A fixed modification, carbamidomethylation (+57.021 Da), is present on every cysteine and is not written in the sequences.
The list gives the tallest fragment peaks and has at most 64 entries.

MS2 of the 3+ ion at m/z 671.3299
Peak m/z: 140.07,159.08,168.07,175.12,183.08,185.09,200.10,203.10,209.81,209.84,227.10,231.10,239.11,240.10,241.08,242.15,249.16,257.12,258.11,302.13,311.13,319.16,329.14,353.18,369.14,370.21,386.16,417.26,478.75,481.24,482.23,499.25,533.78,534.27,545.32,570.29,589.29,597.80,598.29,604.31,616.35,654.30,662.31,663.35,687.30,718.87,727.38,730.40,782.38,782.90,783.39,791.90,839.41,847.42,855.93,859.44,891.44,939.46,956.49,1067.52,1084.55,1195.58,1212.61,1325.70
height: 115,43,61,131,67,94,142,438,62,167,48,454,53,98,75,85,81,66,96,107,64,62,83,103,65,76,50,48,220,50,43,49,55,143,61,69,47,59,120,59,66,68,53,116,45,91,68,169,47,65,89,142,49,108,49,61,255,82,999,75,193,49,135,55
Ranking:
1) TEAQEQLQQPENAQNKR 99%
Cleavages seen: 14 of 16
Precursor neutral mass: 2010.968 Da
Residues the ladder does not order: T1-E2, N15-K16
Assignments: y8+ (956.49); b2+ (231.10); a2+ (203.10); y15++ (891.44); y8++ (478.75); y9+ (1084.55); y6+ (730.40); y9-NH3++ (534.27); y13++ (791.90); int. AQ (200.10); y10+ (1212.61); y1+ (175.12); y10-NH3++ (598.29); y11++ (663.35); y14-NH3++ (847.42); b3+ (302.13); int. QE-H2O (240.10); int. QE (258.11); y12-NH3++ (718.87); y13-NH3++ (783.39); int. QL (242.15); int. EAQ (329.14); y8-NH3+ (939.46); int. QLQ (370.21); y9-NH3+ (1067.52); y12++ (727.38); y5+ (616.35); int. QQ (257.12); y13-H2O++ (782.90); int. EAQ-H2O (311.13); y4+ (545.32); y7+ (859.44); y10-H2O++ (597.80); y9-H2O++ (533.78); y11+ (1325.70); int. QEQ (386.16); y10-NH3+ (1195.58); int. QEQL (499.25); y14++ (855.93); y3+ (417.26); int. PE (227.10); b6+ (687.30)

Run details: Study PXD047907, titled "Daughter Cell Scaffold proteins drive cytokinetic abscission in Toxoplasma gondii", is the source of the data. The specimen is from Toxoplasma gondii GT1. Sample conditions: material: tachyzoites. Enzyme: trypsin. The measurements were made on Q Exactive.